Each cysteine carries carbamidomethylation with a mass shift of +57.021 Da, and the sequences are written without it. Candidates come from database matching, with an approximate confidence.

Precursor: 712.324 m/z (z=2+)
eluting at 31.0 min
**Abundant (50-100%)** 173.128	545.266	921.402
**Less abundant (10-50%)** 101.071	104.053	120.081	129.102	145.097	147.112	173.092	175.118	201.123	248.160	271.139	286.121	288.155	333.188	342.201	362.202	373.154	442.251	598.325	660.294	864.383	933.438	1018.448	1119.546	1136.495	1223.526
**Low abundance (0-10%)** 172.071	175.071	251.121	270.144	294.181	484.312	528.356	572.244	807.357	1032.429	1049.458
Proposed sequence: SLSSQGGFDPDSAR (0.99)
Modified residues: none
Molecular formula: C58H90N18O24
Calculated monoisotopic mass: 1422.6375 Da
Cleavages seen: 10 of 13
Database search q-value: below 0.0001
Observed mass: 1422.633 Da
Stretches of unproven order: S1-L2, P10-D11, S12-A13
Peak identities:
545.266,y5
921.402,y9
173.128,a2
201.123,b2
864.383,y8
1223.526,y12
101.071,imm(Q)
333.188,y3
1136.495,y11
660.294,y6
288.155,b3
175.118,y1
120.081,imm(F)
1032.429,y10-17
270.144,b3-18
807.357,y7
1049.458,y10
175.071,SS internal

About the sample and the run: Sampled organism(s): Actinia fragacea. Recorded for this sample: material: nematocysts; extract: SDT buffer protein extract, trypsin digest. Protease for the digest: trypsin. Instrument used: Q Exactive HF.